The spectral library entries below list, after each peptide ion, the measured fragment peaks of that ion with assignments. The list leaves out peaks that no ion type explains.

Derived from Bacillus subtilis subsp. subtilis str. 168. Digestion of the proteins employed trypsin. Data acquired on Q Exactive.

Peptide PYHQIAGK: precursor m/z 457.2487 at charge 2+
- (110.071 90) "imm. H"
- (129.102 82) "y1-H2O"
- (130.087 33) "y1-NH3"
- (136.075 24) "imm. Y"
- (147.113 42) "y1"
- (186.124 16) "y2-H2O"
- (204.134 29) "y2"
- (233.129 100) "a2"
- (266.125 39) "int HQ"
- (275.172 29) "y3"
- (301.131 20) "int YH"
- (327.190 15) "y6^2"
- (379.207 17) "int HQI"
- (388.256 28) "y4"
- (398.185 17) "b3"
- (429.191 14) "int YHQ"
- (516.311 14) "y5"
- (653.368 48) "y6"
- (816.443 27) "y7"
Estimated probability: 0.99

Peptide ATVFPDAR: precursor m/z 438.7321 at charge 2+
- (120.081 29) "imm. F"
- (145.098 27) "a2"
- (155.082 9) "b2-H2O"
- (173.093 13) "b2"
- (175.119 14) "y1"
- (246.156 100) "y2"
- (254.150 30) "b3-H2O"
- (458.236 40) "y4"
- (605.305 35) "y5"
- (704.376 9) "y6"
Estimated probability: 0.99